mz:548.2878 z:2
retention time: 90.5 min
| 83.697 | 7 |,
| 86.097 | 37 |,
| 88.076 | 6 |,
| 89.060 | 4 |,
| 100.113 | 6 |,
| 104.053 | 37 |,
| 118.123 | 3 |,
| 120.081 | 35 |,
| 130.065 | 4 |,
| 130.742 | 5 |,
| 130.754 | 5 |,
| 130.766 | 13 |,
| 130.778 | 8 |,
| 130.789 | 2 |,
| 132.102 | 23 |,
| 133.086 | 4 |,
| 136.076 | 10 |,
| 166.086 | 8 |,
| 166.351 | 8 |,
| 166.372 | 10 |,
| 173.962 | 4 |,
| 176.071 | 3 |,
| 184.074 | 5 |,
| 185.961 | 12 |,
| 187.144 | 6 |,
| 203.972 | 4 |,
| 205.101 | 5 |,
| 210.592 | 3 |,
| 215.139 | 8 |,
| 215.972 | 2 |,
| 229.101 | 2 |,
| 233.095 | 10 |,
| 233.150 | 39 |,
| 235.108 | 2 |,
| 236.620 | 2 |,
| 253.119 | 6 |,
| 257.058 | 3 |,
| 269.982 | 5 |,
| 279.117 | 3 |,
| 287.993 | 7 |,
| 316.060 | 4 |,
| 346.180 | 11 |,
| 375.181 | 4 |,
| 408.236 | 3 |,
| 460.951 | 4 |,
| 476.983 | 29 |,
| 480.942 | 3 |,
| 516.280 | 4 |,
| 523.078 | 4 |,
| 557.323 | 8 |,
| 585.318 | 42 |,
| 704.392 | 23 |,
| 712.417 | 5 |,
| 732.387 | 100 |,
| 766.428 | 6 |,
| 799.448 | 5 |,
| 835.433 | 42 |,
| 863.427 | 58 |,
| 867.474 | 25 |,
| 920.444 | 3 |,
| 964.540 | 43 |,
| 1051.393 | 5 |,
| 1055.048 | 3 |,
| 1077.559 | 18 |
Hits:
1. RSMPLFMTL | confident
Modified residues: none | Formula: C49H82N12O12S2 | Precursor mass error: -0.6 ppm | Matched intensity: 59% | Bonds covered: 6 of 8 | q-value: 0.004 | Protein: Phospholipid-transporting ATPase ABCA1 (ABCA1, O95477) | Residues: 638-646 | Protein's organism: Homo sapiens | Measured neutral mass: 1094.561 Da | Order taken from the database: R1-M3
Fragment matches:
| 83.697 | 7 | ?,
| 86.097 | 37 | Imm-L/I,
| 88.076 | 6 | ?,
| 89.060 | 4 | ?,
| 100.113 | 6 | ?,
| 104.053 | 37 | Imm-M,
| 118.123 | 3 | ?,
| 120.081 | 35 | Imm-F,
| 130.065 | 4 | ?,
| 130.742 | 5 | ?,
| 130.754 | 5 | ?,
| 130.766 | 13 | ?,
| 130.778 | 8 | ?,
| 130.789 | 2 | ?,
| 132.102 | 23 | y1,
| 133.086 | 4 | ?,
| 136.076 | 10 | ?,
| 166.086 | 8 | ?,
| 166.351 | 8 | ?,
| 166.372 | 10 | ?,
| 173.962 | 4 | ?,
| 176.071 | 3 | ?,
| 184.074 | 5 | ?,
| 185.961 | 12 | ?,
| 187.144 | 6 | ?,
| 203.972 | 4 | ?,
| 205.101 | 5 | int(MT-28),
| 210.592 | 3 | ?,
| 215.139 | 8 | y2-18,
| 215.972 | 2 | ?,
| 229.101 | 2 | int(MP),
| 233.095 | 10 | int(MT),
| 233.150 | 39 | y2,
| 235.108 | 2 | ?,
| 236.620 | 2 | b4^2,
| 253.119 | 6 | ?,
| 257.058 | 3 | ?,
| 269.982 | 5 | ?,
| 279.117 | 3 | int(FM),
| 287.993 | 7 | ?,
| 316.060 | 4 | ?,
| 346.180 | 11 | y3-18,
| 375.181 | 4 | b3,
| 408.236 | 3 | ?,
| 460.951 | 4 | ?,
| 476.983 | 29 | ?,
| 480.942 | 3 | ?,
| 516.280 | 4 | ?,
| 523.078 | 4 | ?,
| 557.323 | 8 | a5,
| 585.318 | 42 | b5,
| 704.392 | 23 | a6,
| 712.417 | 5 | ?,
| 732.387 | 100 | b6,
| 766.428 | 6 | ?,
| 799.448 | 5 | ?,
| 835.433 | 42 | a7,
| 863.427 | 58 | b7,
| 867.474 | 25 | ?,
| 920.444 | 3 | ?,
| 964.540 | 43 | ?,
| 1051.393 | 5 | ?,
| 1055.048 | 3 | ?,
| 1077.559 | 18 | ?

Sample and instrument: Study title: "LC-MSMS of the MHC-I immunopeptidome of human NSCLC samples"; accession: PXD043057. The biological source of the sample is Homo sapiens. Recorded for this sample: material: lung tumor tissue; clinical group: non-small cell lung carcinoma; extract: MHC class I immunoprecipitation (W6/32), eluted peptides. Note that the peptides were measured with no protease digestion. Spectra were acquired on orbitrap.